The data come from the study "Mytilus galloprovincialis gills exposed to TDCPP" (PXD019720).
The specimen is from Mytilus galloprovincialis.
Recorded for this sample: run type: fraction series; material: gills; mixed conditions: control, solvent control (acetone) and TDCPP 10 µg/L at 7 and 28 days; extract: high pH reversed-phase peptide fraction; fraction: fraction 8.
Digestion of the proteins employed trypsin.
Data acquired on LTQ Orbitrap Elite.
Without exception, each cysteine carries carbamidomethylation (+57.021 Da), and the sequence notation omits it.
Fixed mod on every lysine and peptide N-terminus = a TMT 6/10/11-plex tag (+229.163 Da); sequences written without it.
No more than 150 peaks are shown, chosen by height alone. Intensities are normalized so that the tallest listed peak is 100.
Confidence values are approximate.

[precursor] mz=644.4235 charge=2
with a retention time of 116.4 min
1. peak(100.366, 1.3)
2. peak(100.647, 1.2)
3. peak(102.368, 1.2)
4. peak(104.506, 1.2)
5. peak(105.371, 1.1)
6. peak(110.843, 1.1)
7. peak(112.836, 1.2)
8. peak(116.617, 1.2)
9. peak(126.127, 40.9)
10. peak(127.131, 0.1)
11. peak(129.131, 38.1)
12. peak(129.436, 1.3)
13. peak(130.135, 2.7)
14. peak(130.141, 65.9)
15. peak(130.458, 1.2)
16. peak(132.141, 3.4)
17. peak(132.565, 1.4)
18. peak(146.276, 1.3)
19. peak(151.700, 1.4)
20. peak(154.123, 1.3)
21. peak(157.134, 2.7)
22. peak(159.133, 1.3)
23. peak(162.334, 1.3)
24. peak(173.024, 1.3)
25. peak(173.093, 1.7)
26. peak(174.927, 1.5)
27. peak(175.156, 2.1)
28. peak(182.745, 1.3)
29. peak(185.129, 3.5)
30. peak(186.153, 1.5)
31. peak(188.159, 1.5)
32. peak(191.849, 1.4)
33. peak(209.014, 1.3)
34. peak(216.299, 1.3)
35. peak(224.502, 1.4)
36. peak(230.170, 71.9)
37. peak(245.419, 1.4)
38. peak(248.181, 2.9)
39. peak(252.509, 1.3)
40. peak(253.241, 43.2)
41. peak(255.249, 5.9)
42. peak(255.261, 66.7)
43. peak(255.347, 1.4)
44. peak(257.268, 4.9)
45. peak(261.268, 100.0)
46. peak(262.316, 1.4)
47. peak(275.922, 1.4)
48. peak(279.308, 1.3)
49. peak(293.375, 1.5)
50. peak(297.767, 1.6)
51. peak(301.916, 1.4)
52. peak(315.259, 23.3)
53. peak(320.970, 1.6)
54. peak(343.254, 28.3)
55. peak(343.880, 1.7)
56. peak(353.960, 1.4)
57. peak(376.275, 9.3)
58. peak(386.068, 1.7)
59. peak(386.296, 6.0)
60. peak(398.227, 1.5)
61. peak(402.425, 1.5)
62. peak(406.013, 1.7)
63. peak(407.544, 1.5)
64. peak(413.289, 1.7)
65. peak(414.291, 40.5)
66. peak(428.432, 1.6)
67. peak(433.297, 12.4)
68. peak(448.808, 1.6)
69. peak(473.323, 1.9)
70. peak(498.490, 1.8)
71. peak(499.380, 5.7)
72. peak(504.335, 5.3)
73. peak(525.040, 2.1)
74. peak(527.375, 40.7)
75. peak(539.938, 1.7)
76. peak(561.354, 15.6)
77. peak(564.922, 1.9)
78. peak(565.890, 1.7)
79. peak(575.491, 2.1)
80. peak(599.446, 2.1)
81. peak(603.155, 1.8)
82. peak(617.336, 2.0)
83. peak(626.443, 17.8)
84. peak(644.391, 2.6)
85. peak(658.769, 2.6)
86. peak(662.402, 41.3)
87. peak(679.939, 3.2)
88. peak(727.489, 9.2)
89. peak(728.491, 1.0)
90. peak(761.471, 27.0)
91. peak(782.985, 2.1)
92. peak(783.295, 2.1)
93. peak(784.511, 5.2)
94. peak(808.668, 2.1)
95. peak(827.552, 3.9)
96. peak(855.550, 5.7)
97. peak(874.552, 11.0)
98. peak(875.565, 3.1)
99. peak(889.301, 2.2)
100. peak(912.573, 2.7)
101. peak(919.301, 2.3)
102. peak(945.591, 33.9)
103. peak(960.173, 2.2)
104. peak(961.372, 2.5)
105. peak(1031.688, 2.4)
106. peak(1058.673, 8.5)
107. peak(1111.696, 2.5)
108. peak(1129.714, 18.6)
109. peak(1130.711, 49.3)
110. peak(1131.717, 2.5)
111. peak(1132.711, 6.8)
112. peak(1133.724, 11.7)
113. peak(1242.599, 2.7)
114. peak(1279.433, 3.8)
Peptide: IALVTGAGK
Confidence: 0.99
Molecular formula: C53[13C]8H108N12[15N]2O15
Mass error: -0.2 ppm
Bond coverage: 8 of 8
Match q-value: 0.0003
Marked peaks: 126.127 is reporter; 127.131 is reporter; 129.131 is reporter; 130.135 is reporter; 130.141 is reporter; 230.170 is whole tag; 315.259 is a(1); 343.254 is b(1); 376.275 is y(1); 386.296 is a(2); 414.291 is b(2); 433.297 is y(2); 499.380 is a(3); 504.335 is y(3); 527.375 is b(3); 561.354 is y(4); 626.443 is b(4); 662.402 is y(5); 727.489 is b(5); 728.491 is b(5)+i; 761.471 is y(6); 784.511 is b(6); 827.552 is a(7); 855.550 is b(7); 874.552 is y(7); 912.573 is b(8); 945.591 is y(8)